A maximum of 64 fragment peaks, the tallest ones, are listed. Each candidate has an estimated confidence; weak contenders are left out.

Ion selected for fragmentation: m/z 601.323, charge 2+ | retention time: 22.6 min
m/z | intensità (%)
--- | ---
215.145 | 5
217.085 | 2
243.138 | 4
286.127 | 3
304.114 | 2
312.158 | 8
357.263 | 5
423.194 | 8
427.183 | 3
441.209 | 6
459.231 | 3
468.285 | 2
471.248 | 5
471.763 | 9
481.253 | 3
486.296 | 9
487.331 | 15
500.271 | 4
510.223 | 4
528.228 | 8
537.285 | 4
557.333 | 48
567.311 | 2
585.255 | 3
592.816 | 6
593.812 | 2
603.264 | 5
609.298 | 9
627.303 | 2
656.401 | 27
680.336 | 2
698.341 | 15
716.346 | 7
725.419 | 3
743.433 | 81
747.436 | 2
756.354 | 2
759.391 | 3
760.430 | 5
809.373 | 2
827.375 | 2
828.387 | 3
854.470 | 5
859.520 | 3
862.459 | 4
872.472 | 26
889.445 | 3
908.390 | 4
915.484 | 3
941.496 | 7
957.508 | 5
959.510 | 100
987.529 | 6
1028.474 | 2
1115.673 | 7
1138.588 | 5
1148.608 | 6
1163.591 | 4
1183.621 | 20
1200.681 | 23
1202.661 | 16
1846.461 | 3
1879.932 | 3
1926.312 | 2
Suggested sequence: ELSESVAELPK
Confidence: very strong
Competing matches: nothing close
Mods: none | Calculated monoisotopic mass: 1200.6238 Da | Explained intensity: 61% | Backbone bonds with an ion: 6 of 10 | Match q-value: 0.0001 | Precursor neutral mass: 1200.631 Da
Assigned peaks:
| m/z | ion |
|---|---|
| 486.296 | y4 |
| 557.333 | y5 +A |
| 656.401 | y6 +V |
| 743.433 | y7 +S |
| 872.472 | y8 +E |
| 959.510 | y9 +S |
| 243.138 | b2 +EL |
| 716.346 | b7 |
| 468.285 | y4-18 |
| 725.419 | y7-18 |
| 854.470 | y8-18 |
| 941.496 | y9-18 |
| 471.248 | y9-18^2+ |
| 312.158 | b3-18 |
| 528.228 | b5-18 |
| 627.303 | b6-18 |
| 698.341 | b7-18 |
| 827.375 | b8-18 |
| 592.816 | parent-17^2+ |
| 217.085 | int(SE) |
| 304.114 | int(SES) |

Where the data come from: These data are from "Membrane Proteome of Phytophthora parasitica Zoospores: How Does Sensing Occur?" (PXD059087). The origin of the sample is Phytophthora nicotianae. Recorded for this sample: material: zoospore flagella membrane fraction; time: zoospore stage; medium: V8 liquid medium, then 2% water agar for 7 days, zoospores released in water; extract: membrane-enriched (Mem-PER), SDS-PAGE gel band in-gel tryptic digest. Protein cleavage by trypsin. Spectra from timsTOF Pro.